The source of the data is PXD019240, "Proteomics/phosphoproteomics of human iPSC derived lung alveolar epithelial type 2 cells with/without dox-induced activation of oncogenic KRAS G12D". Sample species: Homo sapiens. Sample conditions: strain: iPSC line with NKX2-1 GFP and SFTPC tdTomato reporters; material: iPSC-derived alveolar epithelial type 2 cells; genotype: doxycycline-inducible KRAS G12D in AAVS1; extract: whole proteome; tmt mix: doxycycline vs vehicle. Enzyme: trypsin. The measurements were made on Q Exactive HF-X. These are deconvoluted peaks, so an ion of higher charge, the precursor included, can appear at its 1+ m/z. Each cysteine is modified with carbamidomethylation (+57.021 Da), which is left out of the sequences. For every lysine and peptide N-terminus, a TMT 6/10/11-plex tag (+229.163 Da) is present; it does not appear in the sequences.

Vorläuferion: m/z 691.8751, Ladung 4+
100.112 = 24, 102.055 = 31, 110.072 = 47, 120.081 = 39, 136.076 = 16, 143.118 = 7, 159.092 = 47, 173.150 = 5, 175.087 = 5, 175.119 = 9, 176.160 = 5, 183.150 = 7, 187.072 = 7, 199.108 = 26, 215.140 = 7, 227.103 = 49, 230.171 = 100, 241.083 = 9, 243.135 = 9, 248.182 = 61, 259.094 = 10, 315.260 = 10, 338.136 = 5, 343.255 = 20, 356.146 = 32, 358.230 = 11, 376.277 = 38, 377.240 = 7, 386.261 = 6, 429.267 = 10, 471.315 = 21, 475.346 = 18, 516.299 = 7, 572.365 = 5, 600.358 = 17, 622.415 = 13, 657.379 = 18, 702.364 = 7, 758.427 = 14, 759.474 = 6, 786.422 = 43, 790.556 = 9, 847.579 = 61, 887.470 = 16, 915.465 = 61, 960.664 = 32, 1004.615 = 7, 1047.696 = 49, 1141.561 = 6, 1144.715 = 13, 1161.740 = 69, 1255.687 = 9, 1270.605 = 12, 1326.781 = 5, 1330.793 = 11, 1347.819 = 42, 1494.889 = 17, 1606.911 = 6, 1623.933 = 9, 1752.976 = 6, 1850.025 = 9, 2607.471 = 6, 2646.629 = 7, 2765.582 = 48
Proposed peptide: IQEGEEPEEFWNSLGGKK (99%)
Chemical formula: C116[13C]12H197N26[15N]3O38
Error: +0.9 ppm
Matched intensity: 72%
Backbone bonds with an ion: 16 of 17
Protein: Scinderin (SCIN, Q9Y6U3)
Residues: 580-597
Neutral mass: 2763.471 Da
Residues whose order the peaks leave open: G16-K17
Assignments: whole tag (230.171), y7 (1161.740), b6 (915.465), y4 (847.579), y6 (1047.696), int(EP) (227.103), imm. W (159.092), b5 (786.422), y8 (1347.819), imm. F (120.081), y1 (376.277), int(EEP) (356.146), y5 (960.664), imm. E (102.055), int(EP-CO) (199.108), b2 (471.315), b1 (343.255), b4 (657.379), y9 (1494.889), b3 (600.358), a6 (887.470), a5 (758.427), y7-NH3 (1144.715), b9 (1270.605), y8-NH3 (1330.793), int(EE) (259.094), a1 (315.260), int(EE-H2O) (241.083), y3 (790.556), y10 (1623.933), y12 (1850.025), int(EG) (187.072), b8 (1141.561), y11 (1752.976), y10-NH3 (1606.911), a3 (572.365), int(EEP-H2O) (338.136)